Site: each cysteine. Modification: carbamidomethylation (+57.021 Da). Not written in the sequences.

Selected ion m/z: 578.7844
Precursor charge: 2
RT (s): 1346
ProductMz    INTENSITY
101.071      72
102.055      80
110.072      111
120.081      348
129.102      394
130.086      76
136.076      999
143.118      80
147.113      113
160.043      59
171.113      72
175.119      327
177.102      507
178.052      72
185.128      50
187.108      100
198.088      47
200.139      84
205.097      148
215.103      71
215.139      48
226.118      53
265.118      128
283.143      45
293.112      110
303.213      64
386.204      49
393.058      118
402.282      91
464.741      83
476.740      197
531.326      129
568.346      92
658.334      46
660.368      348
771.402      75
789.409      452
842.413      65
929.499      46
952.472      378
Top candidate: GFYEEEVKR (prob. 99%)
Modifications: none; Calculated mass: 1155.5560 Da; Precursor error: -1.5 ppm; Share of listed intensity explained: 69%; Bond coverage: 7 of 8; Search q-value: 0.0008; Observed mass: 1155.554 Da; Stretches of unproven order: G1-F2
Explained peaks:
immonium Y: 136.08
a2+: 177.10
y6+: 789.41
y7+: 952.47
immonium F: 120.08
y5+: 660.37
y1+: 175.12
y7++: 476.74
b2+: 205.10
y4+: 531.33
internal YE-CO: 265.12
internal YE: 293.11
y3+: 402.28
immonium E: 102.06
y6-H2O+: 771.40
y2+: 303.21
y6-H2O++: 386.20

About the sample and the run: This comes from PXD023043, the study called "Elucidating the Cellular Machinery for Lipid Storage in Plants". Sample from Nicotiana benthamiana. Proteolysis was carried out with trypsin. Instrument used: Q Exactive.